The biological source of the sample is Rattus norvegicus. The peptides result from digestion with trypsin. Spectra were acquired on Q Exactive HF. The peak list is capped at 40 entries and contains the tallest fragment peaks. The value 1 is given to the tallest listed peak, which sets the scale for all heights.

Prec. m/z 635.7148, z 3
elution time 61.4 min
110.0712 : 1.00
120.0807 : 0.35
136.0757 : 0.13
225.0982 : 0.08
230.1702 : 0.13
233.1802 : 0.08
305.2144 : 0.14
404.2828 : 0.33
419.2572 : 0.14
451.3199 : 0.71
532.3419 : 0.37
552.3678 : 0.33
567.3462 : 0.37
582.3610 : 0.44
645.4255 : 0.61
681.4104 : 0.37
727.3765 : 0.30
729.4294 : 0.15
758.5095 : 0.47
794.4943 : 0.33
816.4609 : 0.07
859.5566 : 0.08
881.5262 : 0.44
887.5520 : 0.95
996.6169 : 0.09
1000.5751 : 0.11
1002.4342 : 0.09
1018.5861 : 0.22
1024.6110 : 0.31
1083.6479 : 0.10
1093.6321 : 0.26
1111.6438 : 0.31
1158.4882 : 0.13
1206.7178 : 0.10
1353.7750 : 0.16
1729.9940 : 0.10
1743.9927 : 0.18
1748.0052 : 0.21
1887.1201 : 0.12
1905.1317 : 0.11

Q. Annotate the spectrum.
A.
110.0712 H immonium
225.0982 internal-HS
305.2144 intact tag
419.2572 b1
451.3199 y1
532.3419 b2
552.3678 y2
645.4255 b3
681.4104 y3
758.5095 b4
794.4943 y4
859.5566 a5
881.5262 y5
887.5520 b5
996.6169 a6
1000.5751 y6-H2O
1018.5861 y6
1024.6110 b6
1083.6479 a7
1093.6321 b7-H2O
1111.6438 b7
1206.7178 b8-H2O
1353.7750 b9
1905.1317 p

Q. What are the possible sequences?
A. [TMTpro]-NLLLEHSLETK[TMTpro]
Match confidence: 99%

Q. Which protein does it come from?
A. Vacuolar protein sorting-associated protein 37A (Vps37a, A6JPV3), residues 284 to 294.

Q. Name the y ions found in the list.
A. y1, y2, y3, y4, y5 and y6.

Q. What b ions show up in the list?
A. b1, b2, b3, b4, b5, b6, b7 and b9.